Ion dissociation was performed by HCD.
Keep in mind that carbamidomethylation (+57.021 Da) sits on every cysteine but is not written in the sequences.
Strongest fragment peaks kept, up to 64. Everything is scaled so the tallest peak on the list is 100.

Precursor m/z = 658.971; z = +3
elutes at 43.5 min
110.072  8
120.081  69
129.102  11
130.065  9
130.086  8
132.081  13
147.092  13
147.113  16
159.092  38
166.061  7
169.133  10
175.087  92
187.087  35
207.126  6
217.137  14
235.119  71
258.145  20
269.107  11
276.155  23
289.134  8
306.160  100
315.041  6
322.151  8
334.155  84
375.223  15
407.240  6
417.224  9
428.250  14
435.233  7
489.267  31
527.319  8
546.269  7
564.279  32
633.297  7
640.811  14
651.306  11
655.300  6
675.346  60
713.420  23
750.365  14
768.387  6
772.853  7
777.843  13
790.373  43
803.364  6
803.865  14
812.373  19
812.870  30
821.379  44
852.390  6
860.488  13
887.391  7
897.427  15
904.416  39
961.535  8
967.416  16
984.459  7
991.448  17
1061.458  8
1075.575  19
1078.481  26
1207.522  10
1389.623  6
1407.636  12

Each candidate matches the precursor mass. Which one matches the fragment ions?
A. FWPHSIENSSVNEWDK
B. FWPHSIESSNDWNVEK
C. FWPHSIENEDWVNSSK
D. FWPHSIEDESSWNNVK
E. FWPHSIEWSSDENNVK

B, i.e. FWPHSIESSNDWNVEK. Matched b and y ions per candidate: 12 for A, 18 for B, 10 for C, 10 for D and 10 for E.

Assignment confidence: 99%
Ion assignments:
110.072,imm H
120.081,imm F
129.102,y1-18
130.086,y1-17
147.113,y1
159.092,imm W
207.126,PH-28 internal
235.119,PH internal
258.145,y2-18
276.155,y2
306.160,a2
322.151,PHS internal
334.155,b2
375.223,y3
435.233,PHSI internal
489.267,y4
564.279,PHSIE internal
651.306,PHSIES internal
655.300,b5
675.346,y5
750.365,b6-18
768.387,b6
772.853,y13^2
790.373,y6
812.373,y14-18^2
812.870,y14-17^2
821.379,y14^2
887.391,y7-17
897.427,b7
904.416,y7
984.459,b8
991.448,y8
1061.458,y9-17
1078.481,y9
1207.522,y10
1389.623,y12-18
1407.636,y12